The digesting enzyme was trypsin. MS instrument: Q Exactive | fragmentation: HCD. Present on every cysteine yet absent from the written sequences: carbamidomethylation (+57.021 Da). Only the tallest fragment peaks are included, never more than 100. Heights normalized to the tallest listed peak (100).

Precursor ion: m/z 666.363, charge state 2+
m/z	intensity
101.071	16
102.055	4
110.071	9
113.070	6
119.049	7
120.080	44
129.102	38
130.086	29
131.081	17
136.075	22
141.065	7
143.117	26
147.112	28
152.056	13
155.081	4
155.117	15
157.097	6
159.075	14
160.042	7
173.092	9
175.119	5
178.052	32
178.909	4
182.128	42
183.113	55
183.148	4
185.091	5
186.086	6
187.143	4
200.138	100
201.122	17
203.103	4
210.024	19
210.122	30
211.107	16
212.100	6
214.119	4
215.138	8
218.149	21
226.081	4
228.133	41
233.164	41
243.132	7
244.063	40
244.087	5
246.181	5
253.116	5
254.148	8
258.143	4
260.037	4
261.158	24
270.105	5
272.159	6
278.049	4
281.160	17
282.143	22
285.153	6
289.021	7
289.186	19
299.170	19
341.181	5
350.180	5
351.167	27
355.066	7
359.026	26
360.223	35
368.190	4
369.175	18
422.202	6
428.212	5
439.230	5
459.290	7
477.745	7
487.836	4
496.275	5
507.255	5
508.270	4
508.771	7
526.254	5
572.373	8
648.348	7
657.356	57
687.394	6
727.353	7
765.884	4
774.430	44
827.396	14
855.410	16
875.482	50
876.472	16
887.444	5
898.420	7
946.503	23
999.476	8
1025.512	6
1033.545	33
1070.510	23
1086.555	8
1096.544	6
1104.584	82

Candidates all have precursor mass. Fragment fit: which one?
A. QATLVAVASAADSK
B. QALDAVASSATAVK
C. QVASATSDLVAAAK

The answer is C. For the b and y ions, the match counts are 1 for A, 4 for B and 13 for C.

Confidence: 99%
Fragment assignments: 101.071 a1, 129.102 y1-18, 130.086 y1-17, 131.081 AS-28 internal, 141.065 AS-18 internal, 147.112 y1, 155.081 AT-18 internal, 159.075 AS internal, 173.092 AT internal, 200.138 a2, 201.122 y2-17, 210.122 b2-18, 211.107 b2-17, 214.119 AAA internal, 218.149 y2, 228.133 b2, 258.143 VAS internal, 272.159 y3-17, 281.160 b3-18, 282.143 b3-17, 289.186 y3, 299.170 b3, 360.223 y4, 368.190 b4-18, 369.175 b4-17, 439.230 b5-18, 459.290 y5, 508.270 y11-18^2+, 572.373 y6, 657.356 prec-18^2+, 687.394 y7, 774.430 y8, 855.410 b9-18, 875.482 y9, 1025.512 b11-18, 1033.545 y11, 1104.584 y12